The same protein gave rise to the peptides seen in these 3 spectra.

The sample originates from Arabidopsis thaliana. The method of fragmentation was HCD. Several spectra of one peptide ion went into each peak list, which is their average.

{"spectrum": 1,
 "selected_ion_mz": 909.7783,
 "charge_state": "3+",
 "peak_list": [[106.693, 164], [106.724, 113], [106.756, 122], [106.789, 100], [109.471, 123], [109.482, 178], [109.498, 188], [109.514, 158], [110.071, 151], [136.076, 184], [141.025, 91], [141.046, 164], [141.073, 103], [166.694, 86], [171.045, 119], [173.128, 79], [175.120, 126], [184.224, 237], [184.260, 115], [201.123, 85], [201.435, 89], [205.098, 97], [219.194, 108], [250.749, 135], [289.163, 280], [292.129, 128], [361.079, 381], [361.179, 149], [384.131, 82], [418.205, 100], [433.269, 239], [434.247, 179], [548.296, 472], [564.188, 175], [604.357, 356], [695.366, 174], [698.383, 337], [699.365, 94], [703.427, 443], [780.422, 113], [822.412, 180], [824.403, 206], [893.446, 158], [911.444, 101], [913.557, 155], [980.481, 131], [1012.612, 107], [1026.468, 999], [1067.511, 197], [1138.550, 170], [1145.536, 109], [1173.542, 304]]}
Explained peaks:
1026.468  b6
548.296  b2
1173.542  b7
289.163  y3
433.269  b1
824.403  b4
1067.511  y10
136.076  imm. Y
822.412  y7
695.366  b3
1138.550  y11
893.446  y8
980.481  y9
292.129  internal YQ
175.120  y1
1145.536  a7
911.444  b5
418.205  y4
205.098  internal FG
Leading candidate: (+304.21)-QDFESDFIFGVASSAYQIEGGR [almost certain, 99%]

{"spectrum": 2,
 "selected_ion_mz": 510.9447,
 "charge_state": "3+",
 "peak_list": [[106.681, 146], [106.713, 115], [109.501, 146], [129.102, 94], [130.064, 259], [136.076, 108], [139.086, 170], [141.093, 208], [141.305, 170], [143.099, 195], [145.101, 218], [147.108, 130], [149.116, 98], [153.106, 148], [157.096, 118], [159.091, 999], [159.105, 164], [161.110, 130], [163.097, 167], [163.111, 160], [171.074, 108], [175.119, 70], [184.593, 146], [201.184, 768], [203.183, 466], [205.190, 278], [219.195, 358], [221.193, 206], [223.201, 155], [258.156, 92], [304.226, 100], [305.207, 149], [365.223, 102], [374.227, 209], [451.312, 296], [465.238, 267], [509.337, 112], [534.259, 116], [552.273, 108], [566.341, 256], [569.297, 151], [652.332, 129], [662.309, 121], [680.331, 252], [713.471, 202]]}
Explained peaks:
159.091  imm. W
451.312  y1
465.238  b1
566.341  y2
680.331  b3
305.207  intact tag
652.332  a3
662.309  b3-H2O
534.259  b2-H2O
552.273  b2
Leading candidate: (+304.21)-C(+57.02)SQWVDK(+304.21) [almost certain, 99%]

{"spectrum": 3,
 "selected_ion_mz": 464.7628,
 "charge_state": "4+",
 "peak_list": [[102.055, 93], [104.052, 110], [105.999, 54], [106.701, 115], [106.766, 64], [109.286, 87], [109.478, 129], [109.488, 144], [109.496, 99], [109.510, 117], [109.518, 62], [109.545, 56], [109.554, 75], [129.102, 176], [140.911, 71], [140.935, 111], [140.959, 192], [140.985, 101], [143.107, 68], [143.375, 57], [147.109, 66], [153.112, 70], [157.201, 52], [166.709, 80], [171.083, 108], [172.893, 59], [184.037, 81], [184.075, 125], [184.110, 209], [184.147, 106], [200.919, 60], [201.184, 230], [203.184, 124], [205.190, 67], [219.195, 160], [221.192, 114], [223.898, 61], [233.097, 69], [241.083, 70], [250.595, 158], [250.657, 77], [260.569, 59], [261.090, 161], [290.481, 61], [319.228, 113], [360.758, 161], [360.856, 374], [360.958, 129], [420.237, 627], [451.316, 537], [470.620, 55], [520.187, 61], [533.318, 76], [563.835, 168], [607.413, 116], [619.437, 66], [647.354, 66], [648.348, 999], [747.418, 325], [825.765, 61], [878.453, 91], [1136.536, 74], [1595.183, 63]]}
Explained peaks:
648.348  b3
420.237  b1
451.316  y1
747.418  b4
607.413  y3
104.052  imm. M
102.055  imm. E
878.453  b5
533.318  b2
1136.536  b7
Leading candidate: (+304.21)-DLDVMEELGVK(+304.21) [almost certain, 99%]

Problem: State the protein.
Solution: Myrosinase 2 (TGG2, Q9C5C2).

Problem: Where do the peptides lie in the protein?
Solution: QDFESDFIFGVASSAYQIEGGR (53-74), DLDVMEELGVK (112-122), CSQWVDK (236-242).

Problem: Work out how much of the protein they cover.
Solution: They cover 7% of the protein, 40 of its 547 residues.